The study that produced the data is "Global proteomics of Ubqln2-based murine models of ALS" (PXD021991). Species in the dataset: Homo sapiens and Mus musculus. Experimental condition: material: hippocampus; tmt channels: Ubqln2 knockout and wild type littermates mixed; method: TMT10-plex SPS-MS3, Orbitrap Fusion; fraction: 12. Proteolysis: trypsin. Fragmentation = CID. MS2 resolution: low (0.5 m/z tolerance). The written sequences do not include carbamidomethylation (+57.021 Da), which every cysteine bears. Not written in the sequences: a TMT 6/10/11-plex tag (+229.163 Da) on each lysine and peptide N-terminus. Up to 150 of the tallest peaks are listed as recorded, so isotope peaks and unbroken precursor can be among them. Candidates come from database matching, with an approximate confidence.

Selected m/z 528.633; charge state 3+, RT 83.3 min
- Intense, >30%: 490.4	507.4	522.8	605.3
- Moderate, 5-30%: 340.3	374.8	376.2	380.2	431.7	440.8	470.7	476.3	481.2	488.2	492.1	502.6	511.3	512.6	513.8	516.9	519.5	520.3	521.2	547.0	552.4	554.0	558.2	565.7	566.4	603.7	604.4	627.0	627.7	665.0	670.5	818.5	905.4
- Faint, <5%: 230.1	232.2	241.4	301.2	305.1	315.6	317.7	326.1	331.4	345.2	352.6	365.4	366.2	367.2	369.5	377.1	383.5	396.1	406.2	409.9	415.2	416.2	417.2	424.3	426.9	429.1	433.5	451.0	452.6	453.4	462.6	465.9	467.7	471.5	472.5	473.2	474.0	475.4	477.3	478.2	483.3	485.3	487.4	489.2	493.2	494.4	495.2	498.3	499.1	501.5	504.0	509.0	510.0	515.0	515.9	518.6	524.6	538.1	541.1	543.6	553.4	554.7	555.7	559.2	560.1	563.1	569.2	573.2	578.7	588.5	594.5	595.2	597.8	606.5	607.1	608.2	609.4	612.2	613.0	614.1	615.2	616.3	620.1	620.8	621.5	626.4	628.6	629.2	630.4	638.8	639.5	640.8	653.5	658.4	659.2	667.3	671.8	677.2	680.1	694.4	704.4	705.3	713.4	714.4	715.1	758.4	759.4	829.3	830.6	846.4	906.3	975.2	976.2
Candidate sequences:
  HNPTSNVLFLGR	0.99
Modified residues: only the fixed ones
Elemental formula: C68[13C]4H115N20[15N]O19
Theoretical neutral mass: 1582.8783 Da
Matched intensity: 34%
Backbone bonds with an ion: 8 of 11
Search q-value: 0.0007
Source protein: Leukocyte elastase inhibitor A (Serpinb1a, Q9D154)
Neutral mass: 1582.877 Da
Order not shown by the fragments: P3-T4, L10-R12
Peak identities:
345.2: y3+ +LGR
492.1: y4+ +F
605.3: y5+ +L
704.4: y6+ +V
818.5: y7+ +N
905.4: y8+ +S
367.2: b1+ +H
481.2: b2+ +N
340.3: b4++ +PT
440.8: b6++ +SN
490.4: b7++ +V
547.0: b8++ +L
431.7: b6-H2O++
522.8: precursor-H2O+++
493.2: y4+ M+1
606.5: y5+ M+1
906.3: y8+ M+1